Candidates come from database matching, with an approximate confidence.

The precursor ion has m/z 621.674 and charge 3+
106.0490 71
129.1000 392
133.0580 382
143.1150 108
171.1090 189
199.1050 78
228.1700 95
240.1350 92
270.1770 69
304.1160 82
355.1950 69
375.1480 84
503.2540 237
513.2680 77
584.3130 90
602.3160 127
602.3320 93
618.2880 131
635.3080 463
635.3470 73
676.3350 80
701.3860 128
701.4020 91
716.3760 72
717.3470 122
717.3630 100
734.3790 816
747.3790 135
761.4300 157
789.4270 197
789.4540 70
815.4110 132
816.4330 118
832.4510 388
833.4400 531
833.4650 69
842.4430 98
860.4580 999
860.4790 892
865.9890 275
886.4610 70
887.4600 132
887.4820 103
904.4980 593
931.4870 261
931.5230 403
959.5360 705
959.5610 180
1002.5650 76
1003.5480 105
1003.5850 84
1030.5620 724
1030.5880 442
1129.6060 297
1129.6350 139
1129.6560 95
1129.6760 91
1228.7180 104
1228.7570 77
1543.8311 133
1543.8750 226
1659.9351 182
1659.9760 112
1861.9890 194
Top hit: TPEKGYLAVAVVKTSDAN
Assignment confidence: very strong, 99%
Modifications: none; Calculated mass: 1861.9785 Da; Organism: Bos taurus
Matched peaks:
106.0490 71 ?
129.1000 392 ?
133.0580 382 y1
143.1150 108 ?
171.1090 189 a2
199.1050 78 b2
228.1700 95 internal-VK
240.1350 92 ?
270.1770 69 ?
304.1160 82 internal-TSD
355.1950 69 internal-PEK
375.1480 84 internal-TSDA
503.2540 237 ?
513.2680 77 b5
584.3130 90 ?
602.3160 127 ?
602.3320 93 ?
618.2880 131 y6-NH3
635.3080 463 y6
635.3470 73 ?
676.3350 80 b6
701.3860 128 ?
701.4020 91 ?
716.3760 72 y7-H2O
717.3470 122 y7-NH3
717.3630 100 ?
734.3790 816 y7
747.3790 135 ?
761.4300 157 a7
789.4270 197 b7
789.4540 70 ?
815.4110 132 y8-H2O
816.4330 118 y8-NH3
832.4510 388 ?
833.4400 531 y8
833.4650 69 ?
842.4430 98 b8-H2O
860.4580 999 b8
860.4790 892 ?
865.9890 275 b17 2+
886.4610 70 y9-H2O
887.4600 132 y9-NH3
887.4820 103 ?
904.4980 593 y9
931.4870 261 ?
931.5230 403 a9
959.5360 705 b9
959.5610 180 ?
1002.5650 76 a10
1003.5480 105 y10
1003.5850 84 a10 isotope
1030.5620 724 b10
1030.5880 442 ?
1129.6060 297 ?
1129.6350 139 b11
1129.6560 95 ?
1129.6760 91 ?
1228.7180 104 b12
1228.7570 77 ?
1543.8311 133 ?
1543.8750 226 ?
1659.9351 182 b16
1659.9760 112 ?
1861.9890 194 ?

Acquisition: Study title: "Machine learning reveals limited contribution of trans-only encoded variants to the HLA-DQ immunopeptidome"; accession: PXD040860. Biological source: Homo sapiens. The sample: run type: fraction series; strain: IHW09075; material: HLA-homozygous B lymphoblastoid cells; medium: RPMI with 15% fetal bovine serum and sodium pyruvate; extract: HLA-DQ-bound peptides (SPVL3 antibody affinity eluate); fraction: RP-HPLC fraction 20. No digest: the peptides were measured without adding a protease. Instrument = TripleTOF 5600.